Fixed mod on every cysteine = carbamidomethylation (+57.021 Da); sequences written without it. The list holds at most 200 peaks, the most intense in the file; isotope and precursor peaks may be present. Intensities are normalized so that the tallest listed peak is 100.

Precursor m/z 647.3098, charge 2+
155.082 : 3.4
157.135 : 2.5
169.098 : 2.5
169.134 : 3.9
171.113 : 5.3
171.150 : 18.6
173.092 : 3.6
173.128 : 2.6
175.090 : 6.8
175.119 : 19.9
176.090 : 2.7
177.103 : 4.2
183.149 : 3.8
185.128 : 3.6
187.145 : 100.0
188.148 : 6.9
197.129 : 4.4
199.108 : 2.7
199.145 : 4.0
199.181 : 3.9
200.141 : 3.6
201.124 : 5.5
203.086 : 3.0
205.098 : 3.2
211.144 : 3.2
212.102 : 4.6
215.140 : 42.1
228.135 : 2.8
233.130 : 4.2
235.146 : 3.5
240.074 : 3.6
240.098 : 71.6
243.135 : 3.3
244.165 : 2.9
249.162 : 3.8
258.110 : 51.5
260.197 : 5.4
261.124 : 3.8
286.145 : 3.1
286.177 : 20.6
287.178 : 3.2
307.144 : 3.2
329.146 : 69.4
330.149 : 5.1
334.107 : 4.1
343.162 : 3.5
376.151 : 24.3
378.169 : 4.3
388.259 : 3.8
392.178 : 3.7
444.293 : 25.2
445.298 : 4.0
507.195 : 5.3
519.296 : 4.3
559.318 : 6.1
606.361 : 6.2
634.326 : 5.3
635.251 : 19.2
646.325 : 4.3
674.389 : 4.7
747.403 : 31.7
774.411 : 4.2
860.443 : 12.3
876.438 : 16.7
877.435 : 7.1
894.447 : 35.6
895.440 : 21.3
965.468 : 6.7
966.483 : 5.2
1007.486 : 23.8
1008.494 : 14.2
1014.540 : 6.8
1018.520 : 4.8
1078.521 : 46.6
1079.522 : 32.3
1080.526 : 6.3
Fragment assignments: 240.098 -> b2-H2O; 258.110 -> b2; 260.197 -> y2; 329.146 -> b3; 330.149 -> b3 13C; 376.151 -> internal PYD; 388.259 -> y3; 507.195 -> internal PYDM; 519.296 -> y4; 634.326 -> y5; 635.251 -> internal PYDMQ; 876.438 -> y7-H2O; 877.435 -> y7-H2O 13C; 894.447 -> y7; 965.468 -> y8; 1018.520 -> y9-H2O
Best hit: (+42.01)-SQAAPYDMQIK
Match confidence: near certain, 99%
Modifications: acetylation on the N-terminus
Cleavages seen: 7 of 10
Protein match: Rab-type small G protein (TpSec4b, B8BY77)
Residues: 2-12
Probable second peptide in the scan: TIAMESTDGLVR (2+, m/z 646.83): 175.119 -> y1; 215.140 -> b2; 286.177 -> b3; 444.293 -> y4; 559.318 -> y5; 747.403 -> y7; 1007.486 -> y9; 1078.521 -> y10

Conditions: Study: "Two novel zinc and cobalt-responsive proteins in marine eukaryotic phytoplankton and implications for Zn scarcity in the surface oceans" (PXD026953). Sample details: organism: Thalassiosira pseudonana; strain: CCMP1335; material: whole cells; treatment: cobalt added (no zinc); time: log phase; medium: EDTA-buffered trace metal seawater medium. Protease: trypsin. Which instrument? Q Exactive.